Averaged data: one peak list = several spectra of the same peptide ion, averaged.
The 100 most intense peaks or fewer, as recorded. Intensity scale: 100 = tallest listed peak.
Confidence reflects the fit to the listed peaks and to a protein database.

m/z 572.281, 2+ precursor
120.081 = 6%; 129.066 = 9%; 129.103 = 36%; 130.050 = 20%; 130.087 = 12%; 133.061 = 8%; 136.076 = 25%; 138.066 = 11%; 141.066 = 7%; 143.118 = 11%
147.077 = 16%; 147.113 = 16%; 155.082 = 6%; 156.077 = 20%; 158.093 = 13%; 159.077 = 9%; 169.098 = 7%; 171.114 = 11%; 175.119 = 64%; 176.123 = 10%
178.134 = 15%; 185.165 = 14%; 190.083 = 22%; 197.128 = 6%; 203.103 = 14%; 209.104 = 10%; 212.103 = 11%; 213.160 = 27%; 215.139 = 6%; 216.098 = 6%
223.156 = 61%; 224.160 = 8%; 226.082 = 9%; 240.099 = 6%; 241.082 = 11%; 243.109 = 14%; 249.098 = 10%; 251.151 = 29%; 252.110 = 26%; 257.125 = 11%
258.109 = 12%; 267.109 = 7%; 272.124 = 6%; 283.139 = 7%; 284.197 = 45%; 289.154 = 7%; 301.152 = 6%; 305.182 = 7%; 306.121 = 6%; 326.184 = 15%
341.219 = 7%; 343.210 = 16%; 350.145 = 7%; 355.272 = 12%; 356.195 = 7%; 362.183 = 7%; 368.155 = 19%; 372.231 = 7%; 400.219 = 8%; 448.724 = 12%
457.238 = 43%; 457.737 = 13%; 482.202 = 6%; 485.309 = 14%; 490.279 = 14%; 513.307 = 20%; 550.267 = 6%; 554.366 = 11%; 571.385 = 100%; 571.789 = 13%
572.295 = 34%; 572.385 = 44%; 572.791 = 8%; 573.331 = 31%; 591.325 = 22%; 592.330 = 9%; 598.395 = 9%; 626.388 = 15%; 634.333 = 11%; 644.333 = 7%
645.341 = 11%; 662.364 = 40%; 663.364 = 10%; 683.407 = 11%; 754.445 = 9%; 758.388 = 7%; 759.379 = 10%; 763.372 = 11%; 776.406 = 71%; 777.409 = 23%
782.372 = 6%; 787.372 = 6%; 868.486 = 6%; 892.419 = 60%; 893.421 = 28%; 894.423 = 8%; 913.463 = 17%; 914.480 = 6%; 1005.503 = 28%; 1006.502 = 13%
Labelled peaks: y1 (175.119), y3 (343.210), y4 (490.279), y5 (591.325), y6 (662.364), y7 (776.406), y8 (913.463), y8^2 (457.238), b3 (368.155), b4 (482.202), y1-NH3 (158.093), y3-NH3 (326.184), y6-NH3 (645.341), y7-H2O (758.388), y7-NH3 (759.379), y8-NH3^2 (448.724), b3-H2O (350.145), a2 (203.103), imm(F) (120.081), y1 iso1 (176.123), y8^2 iso1 (457.737), y5 iso1 (592.330), y6 iso1 (663.364), y7 iso1 (777.409), y8 iso1 (914.480)
Putative peptide: TEHNATFPAR
Est. probability: 0.99
Monoisotopic mass: 1142.5469 Da; Explained intensity: 29%; Cleavages seen: 7 of 9; Protein: 2-iminobutanoate/2-iminopropanoate deaminase (ridA, P0AF93); Residues: 96-105; Organism: Escherichia coli; Order not fixed by the main ion series: T1-E2, P8-A9

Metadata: Organism of origin: Escherichia coli. Dissociation method: HCD.